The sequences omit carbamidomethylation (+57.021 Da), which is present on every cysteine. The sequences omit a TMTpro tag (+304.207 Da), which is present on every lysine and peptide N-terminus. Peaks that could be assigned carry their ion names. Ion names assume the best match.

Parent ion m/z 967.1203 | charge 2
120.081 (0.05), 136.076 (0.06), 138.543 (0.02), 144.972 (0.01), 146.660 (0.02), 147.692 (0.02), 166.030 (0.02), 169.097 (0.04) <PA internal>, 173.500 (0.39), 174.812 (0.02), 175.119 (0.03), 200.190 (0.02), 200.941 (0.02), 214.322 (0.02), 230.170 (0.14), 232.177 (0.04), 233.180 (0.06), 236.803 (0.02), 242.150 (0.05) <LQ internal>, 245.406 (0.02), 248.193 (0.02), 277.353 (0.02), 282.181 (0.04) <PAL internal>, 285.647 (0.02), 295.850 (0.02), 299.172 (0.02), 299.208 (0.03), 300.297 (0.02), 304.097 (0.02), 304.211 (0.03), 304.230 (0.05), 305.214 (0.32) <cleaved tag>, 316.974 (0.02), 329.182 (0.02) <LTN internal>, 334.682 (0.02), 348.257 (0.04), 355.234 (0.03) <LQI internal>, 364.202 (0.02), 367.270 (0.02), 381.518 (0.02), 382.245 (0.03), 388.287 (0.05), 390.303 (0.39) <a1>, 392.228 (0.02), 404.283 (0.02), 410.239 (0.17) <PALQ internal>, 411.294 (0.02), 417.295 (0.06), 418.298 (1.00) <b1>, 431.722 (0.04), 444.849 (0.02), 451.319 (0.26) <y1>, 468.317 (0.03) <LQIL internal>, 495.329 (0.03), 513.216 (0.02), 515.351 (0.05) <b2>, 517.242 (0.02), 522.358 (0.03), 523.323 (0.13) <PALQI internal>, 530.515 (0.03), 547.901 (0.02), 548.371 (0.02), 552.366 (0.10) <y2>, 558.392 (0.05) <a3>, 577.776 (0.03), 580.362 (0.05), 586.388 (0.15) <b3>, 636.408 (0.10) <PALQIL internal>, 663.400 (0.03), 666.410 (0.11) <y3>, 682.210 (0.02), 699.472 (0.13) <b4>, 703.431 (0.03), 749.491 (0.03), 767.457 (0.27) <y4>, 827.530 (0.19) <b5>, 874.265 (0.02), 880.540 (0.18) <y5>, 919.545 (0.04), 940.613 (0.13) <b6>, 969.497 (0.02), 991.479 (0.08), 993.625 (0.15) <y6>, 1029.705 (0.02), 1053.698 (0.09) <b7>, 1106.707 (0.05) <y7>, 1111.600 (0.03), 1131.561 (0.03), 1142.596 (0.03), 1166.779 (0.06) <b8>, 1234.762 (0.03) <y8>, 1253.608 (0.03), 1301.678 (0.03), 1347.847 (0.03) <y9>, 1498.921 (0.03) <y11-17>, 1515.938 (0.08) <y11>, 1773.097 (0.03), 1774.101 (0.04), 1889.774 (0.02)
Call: LPALQILLTNTK
Assignment confidence: 99%
Chemical formula: C77[13C]14H159N17[15N]4O23
Monoisotopic mass: 1932.2269 Da
Share of listed intensity explained: 65%
Bond coverage: 11 of 11
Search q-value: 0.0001
From protein: Mevalonate kinase (Mvk, P17256)
Residues: 227-238
Measured neutral mass: 1932.226 Da
Stretches of unproven order: none

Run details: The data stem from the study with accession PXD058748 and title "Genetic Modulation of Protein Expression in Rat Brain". Derived from Rattus norvegicus. The sample: material: whole brain. Digestion was done with trypsin. Data were collected with HCD fragmentation on Orbitrap Fusion.